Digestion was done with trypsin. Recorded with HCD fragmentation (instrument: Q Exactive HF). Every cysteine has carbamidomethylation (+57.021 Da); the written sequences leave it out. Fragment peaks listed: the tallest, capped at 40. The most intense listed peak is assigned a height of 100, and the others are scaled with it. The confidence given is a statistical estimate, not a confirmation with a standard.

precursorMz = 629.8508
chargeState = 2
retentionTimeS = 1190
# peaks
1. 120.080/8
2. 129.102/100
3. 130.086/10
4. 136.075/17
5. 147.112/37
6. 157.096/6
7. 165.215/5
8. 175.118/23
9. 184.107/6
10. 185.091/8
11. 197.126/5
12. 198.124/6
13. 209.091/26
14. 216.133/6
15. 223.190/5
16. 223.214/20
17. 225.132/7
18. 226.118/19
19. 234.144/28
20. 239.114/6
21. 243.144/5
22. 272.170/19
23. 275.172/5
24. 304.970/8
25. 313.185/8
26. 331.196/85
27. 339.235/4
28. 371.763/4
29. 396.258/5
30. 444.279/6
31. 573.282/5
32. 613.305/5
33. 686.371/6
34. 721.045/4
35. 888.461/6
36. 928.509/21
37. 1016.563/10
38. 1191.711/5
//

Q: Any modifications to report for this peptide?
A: No reportable modification.

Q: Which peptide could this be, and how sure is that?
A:
1. NKKDESLLPSK: 0.99

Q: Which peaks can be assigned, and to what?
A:
* 147.112 = y1
* 234.144 = y2
* 331.196 = y3
* 444.279 = y4
* 888.461 = y8
* 1016.563 = y9
* 243.144 = b2
* 928.509 = b8
* 129.102 = y1-H2O
* 130.086 = y1-NH3
* 216.133 = y2-H2O
* 313.185 = y3-H2O
* 225.132 = b2-H2O
* 226.118 = b2-NH3
* 157.096 = internal PS-CO
* 185.091 = internal PS

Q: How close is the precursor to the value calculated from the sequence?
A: Expected m/z 629.8537; deviation -4.6 ppm.

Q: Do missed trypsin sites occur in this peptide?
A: The chain stayed uncut after K2 and K3, which makes 2.